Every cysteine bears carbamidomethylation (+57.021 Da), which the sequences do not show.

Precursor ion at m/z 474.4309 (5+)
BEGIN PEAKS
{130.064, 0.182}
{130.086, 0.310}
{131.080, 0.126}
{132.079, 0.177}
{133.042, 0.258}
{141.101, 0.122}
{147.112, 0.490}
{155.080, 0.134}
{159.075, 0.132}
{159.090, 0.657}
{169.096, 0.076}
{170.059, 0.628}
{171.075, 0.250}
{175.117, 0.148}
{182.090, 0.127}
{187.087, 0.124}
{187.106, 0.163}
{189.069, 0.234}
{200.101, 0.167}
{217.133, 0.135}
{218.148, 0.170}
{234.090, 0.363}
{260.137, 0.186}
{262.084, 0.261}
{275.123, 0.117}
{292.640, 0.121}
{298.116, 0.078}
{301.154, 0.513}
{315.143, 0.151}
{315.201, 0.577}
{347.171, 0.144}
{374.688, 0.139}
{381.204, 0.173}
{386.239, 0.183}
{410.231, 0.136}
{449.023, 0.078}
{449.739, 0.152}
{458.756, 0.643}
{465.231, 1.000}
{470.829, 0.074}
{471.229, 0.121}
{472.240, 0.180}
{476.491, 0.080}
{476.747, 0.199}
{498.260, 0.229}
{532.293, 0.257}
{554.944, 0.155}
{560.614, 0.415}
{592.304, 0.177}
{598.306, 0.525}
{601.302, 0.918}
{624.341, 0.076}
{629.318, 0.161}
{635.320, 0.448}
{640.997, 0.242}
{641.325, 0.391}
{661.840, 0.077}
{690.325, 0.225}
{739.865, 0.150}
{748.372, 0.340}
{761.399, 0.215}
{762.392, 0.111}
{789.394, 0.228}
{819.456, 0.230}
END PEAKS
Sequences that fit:
  CTWQLGRPASESPHHHTAPAK, 99%
Modified residues: only the fixed ones | Calculated mass: 2367.1291 Da | Explained intensity: 36% | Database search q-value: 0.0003 | Source protein: Cystathionine beta-synthase (CBS, P35520) | Residues whose order the peaks leave open: C1-T2, G6-S12, H16-T17
Labelled peaks:
159.090	imm W
315.201	y3
598.306	y17 3+
147.112	y1
560.614	y16 3+
641.325	y18 3+ 13C
234.090	a2
130.086	y1-NH3
262.084	b2
133.042	a1
640.997	y18 3+
498.260	y9 2+
761.399	y7
386.239	y4
381.204	y7 2+
218.148	y2
449.739	y8 2+
624.341	y6
470.829	parent-H2O 5+

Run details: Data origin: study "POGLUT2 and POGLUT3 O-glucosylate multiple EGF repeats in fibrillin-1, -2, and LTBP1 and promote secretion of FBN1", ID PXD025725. The origin of the sample is Homo sapiens. Sample details: strain: HEK293T; material: recombinant protein purified from conditioned medium; genotype: wild type; protein: LTBP1. The protease used was trypsin. Fragmentation was carried out by HCD, with Q Exactive as the instrument.